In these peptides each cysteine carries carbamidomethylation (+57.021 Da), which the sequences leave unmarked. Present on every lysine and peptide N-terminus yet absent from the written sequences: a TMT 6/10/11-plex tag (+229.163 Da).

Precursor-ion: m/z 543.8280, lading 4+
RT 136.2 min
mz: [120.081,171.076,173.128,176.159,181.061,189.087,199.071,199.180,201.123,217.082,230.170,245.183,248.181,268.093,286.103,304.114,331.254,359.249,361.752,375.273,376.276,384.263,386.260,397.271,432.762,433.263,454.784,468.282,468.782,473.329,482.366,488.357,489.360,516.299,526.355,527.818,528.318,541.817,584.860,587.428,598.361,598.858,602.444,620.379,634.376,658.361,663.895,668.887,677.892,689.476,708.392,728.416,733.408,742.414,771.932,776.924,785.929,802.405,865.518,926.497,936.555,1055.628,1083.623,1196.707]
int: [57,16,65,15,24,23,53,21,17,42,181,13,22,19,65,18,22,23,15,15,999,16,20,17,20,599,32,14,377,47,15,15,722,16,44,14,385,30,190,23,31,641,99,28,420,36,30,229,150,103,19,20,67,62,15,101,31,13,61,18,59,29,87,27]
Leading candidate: KYDAFLASESLIK
Match probability: 99%
Other candidates: none found
Calculated mass: 2171.2810 Da; Cleavages seen: 11 of 12; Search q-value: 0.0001; Source protein: Large ribosomal subunit protein uL1 (RPL10A, P53027); Location: 106-118; Organism: Sus scrofa; Precursor neutral mass: 2171.283 Da; Stretches of unproven order: Y2-D3
What each peak is: y1 376.276; y2 489.360; b6(2+) 598.858; b3(2+) 433.263; b7(2+) 634.376; b4(2+) 468.782; b8-H2O(2+) 668.887; cleaved tag 230.170; b8(2+) 677.892; y4 689.476; b10-H2O(2+) 776.924; y3 602.444; b5 1083.623; b9-H2O(2+) 733.408; internal-SL-CO 173.128; internal-SES-H2O 286.103; b9(2+) 742.414; b3 865.518; b4 936.555; imm(F) 120.081; internal-SE-H2O 199.071; internal-SE 217.082; b10(2+) 785.929; a5 1055.628; b6 1196.707; internal-SE-CO 189.087; b1 587.428; y1-NH3 359.249; internal-SES 304.114; internal-SL 201.123; y2(2+) 245.183

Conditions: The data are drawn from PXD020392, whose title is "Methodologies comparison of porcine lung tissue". organism=Sus scrofa domesticus. The protein sample was treated with trypsin for digestion. Tandem mass spectra were obtained on Orbitrap Fusion Lumos by means of HCD fragmentation.